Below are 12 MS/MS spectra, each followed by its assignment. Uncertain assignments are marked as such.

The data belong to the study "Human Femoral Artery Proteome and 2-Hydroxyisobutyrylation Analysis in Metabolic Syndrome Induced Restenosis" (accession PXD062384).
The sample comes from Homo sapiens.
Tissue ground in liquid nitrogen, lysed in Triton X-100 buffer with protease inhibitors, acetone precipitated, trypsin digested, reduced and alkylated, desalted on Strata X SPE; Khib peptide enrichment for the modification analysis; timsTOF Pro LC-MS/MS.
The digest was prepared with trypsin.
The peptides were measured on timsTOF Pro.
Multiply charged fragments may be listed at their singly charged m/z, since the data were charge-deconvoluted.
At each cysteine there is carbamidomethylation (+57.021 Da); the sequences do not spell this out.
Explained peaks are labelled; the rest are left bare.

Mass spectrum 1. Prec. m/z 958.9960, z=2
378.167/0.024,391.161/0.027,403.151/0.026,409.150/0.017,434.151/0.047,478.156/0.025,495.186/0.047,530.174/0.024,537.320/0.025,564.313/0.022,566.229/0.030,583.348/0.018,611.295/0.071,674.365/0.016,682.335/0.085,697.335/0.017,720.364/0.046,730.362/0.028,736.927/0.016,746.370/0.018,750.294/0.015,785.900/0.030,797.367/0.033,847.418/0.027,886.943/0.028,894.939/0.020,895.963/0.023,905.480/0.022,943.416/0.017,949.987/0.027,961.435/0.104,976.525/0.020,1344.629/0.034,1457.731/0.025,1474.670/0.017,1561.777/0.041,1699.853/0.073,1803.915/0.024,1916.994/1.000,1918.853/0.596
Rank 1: not identified

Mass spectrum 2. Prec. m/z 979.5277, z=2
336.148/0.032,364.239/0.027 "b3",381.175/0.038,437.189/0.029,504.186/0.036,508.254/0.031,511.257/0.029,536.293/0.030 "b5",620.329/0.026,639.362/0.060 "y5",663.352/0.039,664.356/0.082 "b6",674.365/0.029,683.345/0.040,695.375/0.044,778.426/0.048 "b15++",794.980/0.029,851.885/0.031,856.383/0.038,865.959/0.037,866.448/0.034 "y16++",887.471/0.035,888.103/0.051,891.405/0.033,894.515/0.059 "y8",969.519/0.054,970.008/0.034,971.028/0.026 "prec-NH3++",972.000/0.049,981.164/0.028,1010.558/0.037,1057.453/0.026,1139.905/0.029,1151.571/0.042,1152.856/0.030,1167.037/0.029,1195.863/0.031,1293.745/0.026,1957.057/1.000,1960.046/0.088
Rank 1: IIHGN(+0.98)QIATN(+0.98)GVVHVIDR - 50%; alternatively IIHGN(+0.98)Q(+0.98)IATNGVVHVIDR - 20%
Positional isomers that this scan does not fully resolve.

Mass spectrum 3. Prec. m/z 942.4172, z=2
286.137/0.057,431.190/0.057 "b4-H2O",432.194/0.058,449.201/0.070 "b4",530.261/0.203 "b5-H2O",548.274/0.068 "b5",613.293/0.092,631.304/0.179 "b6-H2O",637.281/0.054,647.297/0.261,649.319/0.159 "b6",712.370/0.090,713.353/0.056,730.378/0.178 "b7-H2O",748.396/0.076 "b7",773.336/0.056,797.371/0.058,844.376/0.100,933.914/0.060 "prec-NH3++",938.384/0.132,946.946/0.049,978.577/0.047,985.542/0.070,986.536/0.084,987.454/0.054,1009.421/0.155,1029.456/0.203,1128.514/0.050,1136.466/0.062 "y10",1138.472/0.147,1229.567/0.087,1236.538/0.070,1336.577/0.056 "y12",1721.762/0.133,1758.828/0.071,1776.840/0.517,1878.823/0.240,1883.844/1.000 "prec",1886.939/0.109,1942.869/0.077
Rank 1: SPYTVTVGQACNP(+15.99)SACR - 35%

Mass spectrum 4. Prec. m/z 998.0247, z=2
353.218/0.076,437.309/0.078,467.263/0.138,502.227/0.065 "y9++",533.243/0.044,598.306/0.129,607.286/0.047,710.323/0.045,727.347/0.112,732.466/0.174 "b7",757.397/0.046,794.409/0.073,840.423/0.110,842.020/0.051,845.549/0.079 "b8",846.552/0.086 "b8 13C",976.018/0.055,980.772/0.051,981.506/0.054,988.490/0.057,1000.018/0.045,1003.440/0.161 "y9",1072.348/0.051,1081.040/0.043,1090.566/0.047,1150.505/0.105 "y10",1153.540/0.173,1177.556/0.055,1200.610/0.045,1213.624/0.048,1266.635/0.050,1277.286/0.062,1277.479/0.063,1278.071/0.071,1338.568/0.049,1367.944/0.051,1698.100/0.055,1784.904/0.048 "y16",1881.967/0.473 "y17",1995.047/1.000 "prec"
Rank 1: LPPTPLLLFPEEEATN(+0.98)GR - 55%

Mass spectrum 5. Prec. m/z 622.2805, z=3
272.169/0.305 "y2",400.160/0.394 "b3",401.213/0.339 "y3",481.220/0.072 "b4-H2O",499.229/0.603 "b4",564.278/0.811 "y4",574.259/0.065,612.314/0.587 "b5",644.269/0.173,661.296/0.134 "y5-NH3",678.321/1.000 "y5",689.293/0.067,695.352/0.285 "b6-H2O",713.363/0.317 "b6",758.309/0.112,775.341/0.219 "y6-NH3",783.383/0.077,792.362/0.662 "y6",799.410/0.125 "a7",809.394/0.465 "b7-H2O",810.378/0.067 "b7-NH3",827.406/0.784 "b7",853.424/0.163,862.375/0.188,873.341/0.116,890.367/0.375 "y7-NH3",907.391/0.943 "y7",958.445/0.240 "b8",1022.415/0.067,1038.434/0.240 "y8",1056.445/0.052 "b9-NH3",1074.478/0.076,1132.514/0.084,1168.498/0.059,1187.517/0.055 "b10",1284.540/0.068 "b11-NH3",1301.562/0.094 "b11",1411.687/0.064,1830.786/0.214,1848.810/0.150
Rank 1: FDHVITNMN(+0.98)NNYEPR - 98%

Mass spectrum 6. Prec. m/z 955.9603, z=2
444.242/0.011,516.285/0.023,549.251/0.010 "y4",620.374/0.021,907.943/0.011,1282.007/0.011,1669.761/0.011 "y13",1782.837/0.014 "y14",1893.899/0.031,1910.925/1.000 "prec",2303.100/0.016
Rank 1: KLEEEQIILEDQNCK with a sodium ion in place of a proton (+21.982 Da); the site is not settled - 40%

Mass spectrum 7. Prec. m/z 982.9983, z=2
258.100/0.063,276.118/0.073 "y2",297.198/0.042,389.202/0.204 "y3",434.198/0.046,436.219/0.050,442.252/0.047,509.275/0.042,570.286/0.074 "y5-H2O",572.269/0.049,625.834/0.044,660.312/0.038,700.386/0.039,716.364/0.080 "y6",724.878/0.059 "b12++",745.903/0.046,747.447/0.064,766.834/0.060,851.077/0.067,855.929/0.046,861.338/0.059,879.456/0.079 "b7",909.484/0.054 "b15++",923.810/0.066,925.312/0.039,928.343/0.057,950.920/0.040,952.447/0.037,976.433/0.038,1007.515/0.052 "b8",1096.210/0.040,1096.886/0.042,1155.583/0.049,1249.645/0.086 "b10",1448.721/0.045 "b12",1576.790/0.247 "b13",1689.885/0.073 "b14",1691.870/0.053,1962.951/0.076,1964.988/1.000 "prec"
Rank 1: KLHEEEIQELQAQIQE - 90%

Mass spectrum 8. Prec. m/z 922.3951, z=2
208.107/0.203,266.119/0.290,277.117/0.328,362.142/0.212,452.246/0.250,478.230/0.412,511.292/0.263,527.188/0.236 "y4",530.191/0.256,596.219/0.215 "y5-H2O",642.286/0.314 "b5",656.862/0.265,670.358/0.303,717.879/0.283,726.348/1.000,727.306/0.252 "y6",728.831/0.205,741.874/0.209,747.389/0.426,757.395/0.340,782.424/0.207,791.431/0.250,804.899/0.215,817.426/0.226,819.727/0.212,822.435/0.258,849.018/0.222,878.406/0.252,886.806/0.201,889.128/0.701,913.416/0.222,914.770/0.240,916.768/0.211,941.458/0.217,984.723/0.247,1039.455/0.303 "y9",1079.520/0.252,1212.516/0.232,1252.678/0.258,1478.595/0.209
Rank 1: YTTFEYPNTISFSCN - 65%

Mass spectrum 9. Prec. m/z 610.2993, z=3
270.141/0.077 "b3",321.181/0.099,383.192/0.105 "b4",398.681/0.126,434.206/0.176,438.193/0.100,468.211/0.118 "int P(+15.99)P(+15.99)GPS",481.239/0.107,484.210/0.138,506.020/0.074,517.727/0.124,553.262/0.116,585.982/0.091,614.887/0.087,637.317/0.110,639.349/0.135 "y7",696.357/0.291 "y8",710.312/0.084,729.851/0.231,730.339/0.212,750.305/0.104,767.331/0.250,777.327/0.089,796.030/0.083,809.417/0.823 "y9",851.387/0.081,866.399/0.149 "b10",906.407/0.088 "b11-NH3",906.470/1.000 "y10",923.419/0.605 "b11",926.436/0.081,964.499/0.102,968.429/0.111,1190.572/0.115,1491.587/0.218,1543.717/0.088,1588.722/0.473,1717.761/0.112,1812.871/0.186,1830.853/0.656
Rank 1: VGP(+15.99)P(+15.99)GPSGNAGPP(+15.99)GPP(+15.99)GPAGK - 30%; alternatively VGPP(+15.99)GP(+15.99)SGNAGPP(+15.99)GPP(+15.99)GPAGK - 5%
Positional isomers that this scan does not fully resolve.

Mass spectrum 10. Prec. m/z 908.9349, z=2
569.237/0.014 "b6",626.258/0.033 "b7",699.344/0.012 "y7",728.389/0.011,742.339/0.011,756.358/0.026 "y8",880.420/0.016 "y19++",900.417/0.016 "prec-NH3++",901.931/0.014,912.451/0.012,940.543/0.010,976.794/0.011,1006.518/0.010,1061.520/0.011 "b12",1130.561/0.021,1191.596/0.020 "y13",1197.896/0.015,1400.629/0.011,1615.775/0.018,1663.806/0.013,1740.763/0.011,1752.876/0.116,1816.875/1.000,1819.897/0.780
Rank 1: GPP(+15.99)GPM(+15.99)GPPGLAGPPGESGR - 30%

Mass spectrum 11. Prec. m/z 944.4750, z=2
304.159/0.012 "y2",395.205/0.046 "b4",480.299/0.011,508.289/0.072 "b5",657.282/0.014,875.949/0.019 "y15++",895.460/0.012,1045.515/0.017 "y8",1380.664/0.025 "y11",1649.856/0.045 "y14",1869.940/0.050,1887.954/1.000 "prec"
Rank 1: HTGVIPTHHQFITN(+0.98)ER - 70%; alternatively HTGVIPTHHQ(+0.98)FITNER - 20%
Positional isomers that this scan does not fully resolve.

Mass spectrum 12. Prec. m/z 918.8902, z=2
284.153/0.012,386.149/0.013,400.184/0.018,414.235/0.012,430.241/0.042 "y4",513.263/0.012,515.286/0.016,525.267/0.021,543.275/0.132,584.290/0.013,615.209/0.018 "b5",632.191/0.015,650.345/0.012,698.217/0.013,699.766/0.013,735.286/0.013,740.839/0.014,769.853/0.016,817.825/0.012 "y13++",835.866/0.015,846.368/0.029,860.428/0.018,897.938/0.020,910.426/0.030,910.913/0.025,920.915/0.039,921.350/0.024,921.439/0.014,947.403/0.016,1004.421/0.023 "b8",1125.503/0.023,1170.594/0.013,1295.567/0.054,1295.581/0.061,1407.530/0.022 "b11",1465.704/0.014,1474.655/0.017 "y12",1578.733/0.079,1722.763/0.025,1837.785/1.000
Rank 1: TTCHDFLECQN(+0.98)SPAR - 45%; alternatively TTCHDFLECQ(+0.98)NSPAR - 10%
Positional isomers that this scan does not fully resolve.